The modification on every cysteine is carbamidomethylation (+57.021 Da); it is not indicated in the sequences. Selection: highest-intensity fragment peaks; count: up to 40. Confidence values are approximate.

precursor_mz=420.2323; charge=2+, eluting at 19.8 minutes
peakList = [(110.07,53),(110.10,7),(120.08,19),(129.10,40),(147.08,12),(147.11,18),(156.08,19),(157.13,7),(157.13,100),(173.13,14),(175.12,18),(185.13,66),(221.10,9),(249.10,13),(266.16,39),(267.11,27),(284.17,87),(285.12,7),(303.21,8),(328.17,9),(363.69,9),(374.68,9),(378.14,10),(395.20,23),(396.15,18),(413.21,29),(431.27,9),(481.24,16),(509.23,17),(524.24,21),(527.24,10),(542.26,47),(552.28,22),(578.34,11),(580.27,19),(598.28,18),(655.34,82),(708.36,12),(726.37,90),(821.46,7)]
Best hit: IAIEEHK
Match confidence: confident
Formula: C37H62N10O12 | Calculated mass: 838.4549 Da | Precursor mass error: -5.7 ppm | Bonds covered: 6 of 6 | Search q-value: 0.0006 | Protein's organism: Flavobacterium johnsoniae | Measured neutral mass: 838.450 Da
Peak identities: {"110.07": "imm. H", "129.10": "y1-H2O", "147.11": "y1", "157.13": "a2", "185.13": "b2", "249.10": "int. EH-H2O", "266.16": "y2-H2O", "267.11": "int. EH", "284.17": "y2", "328.17": "y5²⁺", "363.69": "y6²⁺", "378.14": "int. EEH-H2O", "395.20": "y3-H2O", "396.15": "int. EEH", "413.21": "y3", "509.23": "int. IEEH", "524.24": "y4-H2O", "542.26": "y4", "655.34": "y5", "708.36": "y6-H2O", "726.37": "y6"}

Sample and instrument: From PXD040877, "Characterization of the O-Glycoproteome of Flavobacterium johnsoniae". Biological source: Flavobacterium johnsoniae UW101. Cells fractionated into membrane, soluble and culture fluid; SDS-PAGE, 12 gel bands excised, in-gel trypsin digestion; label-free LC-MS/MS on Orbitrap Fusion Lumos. Conditions of this sample: strain: UW101; material: soluble fraction; extract: SDS-PAGE gel bands, trypsin digest. enzyme=trypsin. Instrument for these spectra: Orbitrap Fusion Lumos.